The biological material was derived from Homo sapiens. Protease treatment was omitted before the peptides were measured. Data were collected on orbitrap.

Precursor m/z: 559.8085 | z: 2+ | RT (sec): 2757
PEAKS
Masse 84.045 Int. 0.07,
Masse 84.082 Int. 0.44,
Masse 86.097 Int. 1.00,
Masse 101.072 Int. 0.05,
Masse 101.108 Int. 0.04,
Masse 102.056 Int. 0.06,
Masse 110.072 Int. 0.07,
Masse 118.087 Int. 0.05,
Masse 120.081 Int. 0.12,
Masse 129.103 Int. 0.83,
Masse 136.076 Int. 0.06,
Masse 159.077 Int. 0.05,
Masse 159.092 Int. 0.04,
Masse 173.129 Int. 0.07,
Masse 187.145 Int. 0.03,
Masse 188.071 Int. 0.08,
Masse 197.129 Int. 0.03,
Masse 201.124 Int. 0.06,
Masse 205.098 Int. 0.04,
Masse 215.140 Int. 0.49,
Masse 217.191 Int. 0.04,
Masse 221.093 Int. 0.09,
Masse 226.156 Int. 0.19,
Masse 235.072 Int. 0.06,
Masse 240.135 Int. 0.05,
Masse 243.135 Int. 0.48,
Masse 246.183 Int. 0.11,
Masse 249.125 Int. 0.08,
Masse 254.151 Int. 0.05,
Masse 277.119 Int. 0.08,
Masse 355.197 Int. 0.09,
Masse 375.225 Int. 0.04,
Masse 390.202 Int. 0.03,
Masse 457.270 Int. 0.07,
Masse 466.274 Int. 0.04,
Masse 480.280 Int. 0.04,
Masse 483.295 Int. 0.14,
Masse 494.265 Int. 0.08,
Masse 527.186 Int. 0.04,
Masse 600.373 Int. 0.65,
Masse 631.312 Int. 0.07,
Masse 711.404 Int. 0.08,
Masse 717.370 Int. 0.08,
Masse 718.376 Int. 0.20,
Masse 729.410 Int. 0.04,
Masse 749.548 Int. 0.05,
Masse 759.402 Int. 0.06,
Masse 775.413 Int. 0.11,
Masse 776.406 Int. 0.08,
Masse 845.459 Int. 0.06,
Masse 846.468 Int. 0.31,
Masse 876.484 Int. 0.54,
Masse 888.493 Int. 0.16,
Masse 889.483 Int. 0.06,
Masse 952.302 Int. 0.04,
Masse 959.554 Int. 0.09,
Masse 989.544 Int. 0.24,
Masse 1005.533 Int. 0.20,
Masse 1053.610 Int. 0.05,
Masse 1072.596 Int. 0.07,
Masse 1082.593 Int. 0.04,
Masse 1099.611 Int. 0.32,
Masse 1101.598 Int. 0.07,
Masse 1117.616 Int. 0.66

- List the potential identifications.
  - IEFEPKEKV (almost certain, 99%)

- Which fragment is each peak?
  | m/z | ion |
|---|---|
| 84.045 | immonium E-18 |
| 84.082 | immonium K-17 |
| 86.097 | immonium L/I |
| 101.108 | immonium K |
| 102.056 | immonium E |
| 118.087 | y1 |
| 120.081 | immonium F |
| 215.140 | a2 |
| 243.135 | b2 |
| 246.183 | y2 |
| 355.197 | internal-EPK |
| 375.225 | y3 |
| 390.202 | b3 |
| 483.295 | internal-PKEK |
| 494.265 | y8-18^2 |
| 600.373 | y5 |
| 711.404 | y6-18 |
| 729.410 | y6 |
| 876.484 | y7 |
| 1005.533 | y8 |

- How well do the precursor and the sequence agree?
  Referenced to the computed m/z of 559.8082, the error is +0.5 ppm.